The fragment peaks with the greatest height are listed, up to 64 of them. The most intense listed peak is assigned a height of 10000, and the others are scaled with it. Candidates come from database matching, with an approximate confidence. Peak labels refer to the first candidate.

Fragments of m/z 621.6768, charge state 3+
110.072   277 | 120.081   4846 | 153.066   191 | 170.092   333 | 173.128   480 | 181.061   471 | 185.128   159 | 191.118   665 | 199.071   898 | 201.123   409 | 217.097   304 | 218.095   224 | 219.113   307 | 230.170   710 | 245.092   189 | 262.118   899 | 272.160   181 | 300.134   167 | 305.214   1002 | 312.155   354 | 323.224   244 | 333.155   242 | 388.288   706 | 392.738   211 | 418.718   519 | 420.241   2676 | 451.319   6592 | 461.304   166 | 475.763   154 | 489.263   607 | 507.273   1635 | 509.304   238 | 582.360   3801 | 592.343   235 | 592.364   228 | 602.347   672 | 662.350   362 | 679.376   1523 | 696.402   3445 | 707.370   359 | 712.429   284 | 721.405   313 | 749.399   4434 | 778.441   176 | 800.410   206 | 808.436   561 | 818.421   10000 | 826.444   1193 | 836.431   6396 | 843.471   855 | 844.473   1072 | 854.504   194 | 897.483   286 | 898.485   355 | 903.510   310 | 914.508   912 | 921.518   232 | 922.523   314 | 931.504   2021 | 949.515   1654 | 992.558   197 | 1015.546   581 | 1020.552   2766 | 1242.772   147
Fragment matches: 451.32 y1, 582.36 y2, 696.40 y3, 843.47 y4, 914.51 y5, 420.24 b1, 507.27 b2, 749.40 b4, 836.43 b5, 949.52 b6, 1020.55 b7, 679.38 y3-NH3, 826.44 y4-NH3, 897.48 y5-NH3, 489.26 b2-H2O, 602.35 b3-H2O, 818.42 b5-H2O, 931.50 b6-H2O, 592.36 a3, 721.41 a4, 808.44 a5, 921.52 a6, 992.56 a7, 173.13 int SL-CO, 185.13 int LA, 191.12 int AF-CO, 201.12 int SL, 219.11 int AF, 262.12 int FN, 272.16 int SLA, 333.16 int AFN, 120.08 imm. F, 305.21 intact tag
Proposed peptides:
1. (tmtpro)-N(deam)SLESLAFNMK(tmtpro): confident, 99%
Modifications: a TMTpro tag on the N-terminus, deamidation on N1 and a TMTpro tag on K11
Calculated monoisotopic mass: 1862.0105 Da
Backbone bonds with an ion: 9 of 10
Source protein: Heat shock cognate 71 kDa protein-like (LOC103059585, A0A9F2WEE5)
Location: 540-550
Precursor neutral mass: 1862.009 Da
Residues the ladder does not order: L3-E4

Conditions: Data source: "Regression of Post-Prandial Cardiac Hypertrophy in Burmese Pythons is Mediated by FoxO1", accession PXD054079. The sample is from Python bivittatus. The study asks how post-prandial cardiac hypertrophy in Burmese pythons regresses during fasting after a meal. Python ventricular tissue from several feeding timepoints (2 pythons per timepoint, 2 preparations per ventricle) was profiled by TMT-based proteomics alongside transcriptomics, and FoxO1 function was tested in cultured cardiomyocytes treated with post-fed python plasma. The proteins were cleaved with trypsin. Note that the instrument was Q Exactive HF-X. The software merged each recognised isotope cluster into one peak at charge 1.